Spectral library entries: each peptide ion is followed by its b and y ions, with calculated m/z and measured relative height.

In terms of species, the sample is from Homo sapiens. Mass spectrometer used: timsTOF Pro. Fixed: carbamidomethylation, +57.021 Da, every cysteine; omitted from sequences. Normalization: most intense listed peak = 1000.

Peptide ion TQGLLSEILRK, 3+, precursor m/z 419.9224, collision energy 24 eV
486.316   1000 y8 2+
514.827   714 y9 2+
858.541   708 y7
429.774   655 y7 2+
416.298   601 y3
529.382   512 y4
287.135   506 b3
658.425   488 y5
373.232   452 y6 2+
513.303   369 b5
230.114   351 b2
400.219   310 b4
745.457   77 y6

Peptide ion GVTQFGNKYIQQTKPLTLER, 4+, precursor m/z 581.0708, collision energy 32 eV
968.536   1000 y16 2+
957.573   976 y8
728.430   952 y6
745.422   612 y12 2+
518.293   563 y4
663.891   552 y11 2+
428.766   497 y7 2+
607.349   473 y10 2+
417.246   430 y3
1085.631   388 y9
866.491   333 y14 2+
631.377   309 y5
895.002   291 y15 2+
704.336   260 b7
995.495   230 b9
533.272   200 b5
832.431   151 b8
856.525   133 y7

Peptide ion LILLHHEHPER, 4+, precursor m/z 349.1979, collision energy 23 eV
401.214   1000 y3
402.691   929 y6 2+
667.316   779 y5
471.220   630 y7 2+
538.273   597 y4
804.375   539 y6
584.305   428 y9 2+

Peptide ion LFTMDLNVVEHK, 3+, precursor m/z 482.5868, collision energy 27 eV
413.214   1000 y3
512.283   717 y4
419.743   677 y7 2+
725.394   642 y6
666.834   631 y11 2+
611.351   621 y5
953.505   611 y8
838.478   606 y7
593.300   601 y10 2+
284.172   530 y2
542.776   520 y9 2+
477.256   515 y8 2+
362.207   505 b3
608.275   460 b5
721.359   414 b6
835.402   348 b7
1185.593   288 y10
1084.546   268 y9
363.201   247 y6 2+
261.160   202 b2